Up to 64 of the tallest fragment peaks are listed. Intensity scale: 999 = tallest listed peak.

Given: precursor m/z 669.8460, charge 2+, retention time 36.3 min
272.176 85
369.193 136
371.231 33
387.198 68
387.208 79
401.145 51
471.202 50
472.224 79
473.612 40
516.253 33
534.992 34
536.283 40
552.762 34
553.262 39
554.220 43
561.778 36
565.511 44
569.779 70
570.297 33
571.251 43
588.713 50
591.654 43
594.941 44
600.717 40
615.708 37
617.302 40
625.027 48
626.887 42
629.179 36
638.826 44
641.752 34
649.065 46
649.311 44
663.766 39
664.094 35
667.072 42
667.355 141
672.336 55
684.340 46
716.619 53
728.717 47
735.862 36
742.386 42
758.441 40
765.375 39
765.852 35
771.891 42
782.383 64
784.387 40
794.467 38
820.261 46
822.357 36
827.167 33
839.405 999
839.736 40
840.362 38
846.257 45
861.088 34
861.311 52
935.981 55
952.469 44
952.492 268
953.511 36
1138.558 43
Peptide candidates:
* LSWIGDGNNILH, 90%
Modifications: none | Calculated monoisotopic mass: 1337.6728 Da | Intensity explained: 45% | Bonds covered: 5 of 11 | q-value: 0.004 | Protein's organism: Mus musculus
Identified fragments: y6 at 667.355 | y7 +D at 782.383 | y8 +G at 839.405 | y9 +I at 952.492 | y10 +W at 1138.558 | y10 2+ at 569.779 | b3 +LSW at 387.198 | b6 +IGD at 672.336 | b3-H2O at 369.193 | internal DGNN at 401.145

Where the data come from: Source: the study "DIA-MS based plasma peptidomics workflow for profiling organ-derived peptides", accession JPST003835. The origin of the sample is Mus musculus. Experimental condition: material: liver; extract: endogenous peptide extract. The spectra come from peptides that were not subjected to protease digestion. Instrument used: timsTOF HT.